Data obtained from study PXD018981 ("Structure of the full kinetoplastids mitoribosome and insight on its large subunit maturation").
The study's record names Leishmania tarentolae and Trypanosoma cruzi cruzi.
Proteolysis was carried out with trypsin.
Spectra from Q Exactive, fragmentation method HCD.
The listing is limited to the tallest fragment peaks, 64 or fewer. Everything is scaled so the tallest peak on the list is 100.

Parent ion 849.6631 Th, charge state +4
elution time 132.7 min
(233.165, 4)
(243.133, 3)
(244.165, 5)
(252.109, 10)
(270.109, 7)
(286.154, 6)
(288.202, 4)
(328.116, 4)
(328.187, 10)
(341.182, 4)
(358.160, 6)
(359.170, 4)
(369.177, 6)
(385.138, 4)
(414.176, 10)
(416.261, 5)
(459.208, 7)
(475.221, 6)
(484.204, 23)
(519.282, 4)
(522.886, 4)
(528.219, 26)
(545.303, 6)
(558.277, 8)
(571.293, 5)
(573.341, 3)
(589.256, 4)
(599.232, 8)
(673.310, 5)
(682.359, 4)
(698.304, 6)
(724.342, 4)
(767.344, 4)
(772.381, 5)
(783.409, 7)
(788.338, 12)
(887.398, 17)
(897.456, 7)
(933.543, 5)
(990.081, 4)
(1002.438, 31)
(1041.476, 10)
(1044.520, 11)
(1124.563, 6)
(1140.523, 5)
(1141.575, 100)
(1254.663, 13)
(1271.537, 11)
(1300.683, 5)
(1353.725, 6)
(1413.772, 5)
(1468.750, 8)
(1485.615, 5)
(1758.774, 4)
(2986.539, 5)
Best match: FEHNPYVDPDGVDVTELDVLPFNTHEQIR
Match confidence: confident
Modified residues: none | Formula: C152H223N39O50 | Theoretical neutral mass: 3394.6106 Da | Precursor error: +3.7 ppm | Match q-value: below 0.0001 | From protein: Uncharacterized protein (LtaPh_2117000, A0A640KFB9) | Residues: 219-247 | Precursor neutral mass: 3394.623 Da | Order not shown by the fragments: F1-H3, P5-Y6, P9-G11, V12-D13, V14-L17, I28-R29
Assignments: y9 1141.575, b8 1002.438, b4 528.219, int. PDGVD 484.204, b7 887.398, y10 1254.663, b6 788.338, y8 1044.520, b11 1271.537, b3 414.176, int. LDV 328.187, int. HN 252.109, y12 1468.750, y7 897.456, y6 783.409, int. TELD 459.208, int. PDG 270.109, int. PDGV 369.177, y9-NH3 1124.563, y11 1353.725, int. ELD 358.160, y4 545.303, int. PYVD 475.221, y9^2+ 571.293, y3 416.261, b13 1485.615, y2 288.202, y5 682.359, int. PFN 359.170, int. DPD 328.116, int. EL 243.133